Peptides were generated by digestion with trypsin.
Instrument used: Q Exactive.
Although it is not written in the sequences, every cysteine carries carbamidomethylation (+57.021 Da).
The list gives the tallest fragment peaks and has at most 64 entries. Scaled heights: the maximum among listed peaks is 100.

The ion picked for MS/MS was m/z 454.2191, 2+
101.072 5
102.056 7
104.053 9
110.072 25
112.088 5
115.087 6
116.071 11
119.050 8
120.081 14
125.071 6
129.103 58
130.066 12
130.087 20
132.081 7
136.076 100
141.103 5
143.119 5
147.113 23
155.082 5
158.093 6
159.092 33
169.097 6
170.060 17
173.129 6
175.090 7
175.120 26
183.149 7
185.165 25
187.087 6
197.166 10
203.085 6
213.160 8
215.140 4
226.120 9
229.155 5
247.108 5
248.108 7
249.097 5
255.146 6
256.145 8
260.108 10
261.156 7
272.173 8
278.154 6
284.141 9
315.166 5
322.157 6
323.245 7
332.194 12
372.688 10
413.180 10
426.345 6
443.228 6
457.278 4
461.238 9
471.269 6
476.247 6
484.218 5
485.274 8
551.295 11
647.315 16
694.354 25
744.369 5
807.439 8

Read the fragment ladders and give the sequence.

The precursor's neutral mass is 906.424 Da, given m/z 454.2191 and charge 2+.

Series: y; read from: C-terminus; start: water plus a proton (19.018):
y1 147.113: +128.095 = K
y2 261.156: +114.043 = N
y3 332.194: +71.038 = A
y4 461.238: +129.044 = E
y5 647.315: +186.077 = W
y6 744.369: +97.054 = P
MH+ - last y ion: 163.06 = Y

The peptide matched here is YPWEANK; its mass is calculated as 906.424 Da.

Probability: 99%
Fragment annotation:
- imm(E), 102.056
- y1-H2O, 129.103
- y1-NH3, 130.087
- imm(Y), 136.076
- y1, 147.113
- imm(W), 159.092
- y2, 261.156
- y3-NH3, 315.166
- y3, 332.194
- y6 2+, 372.688
- internal-PWE, 413.180
- y4-H2O, 443.228
- y4, 461.238
- internal-PWEA, 484.218
- y5, 647.315
- y6, 744.369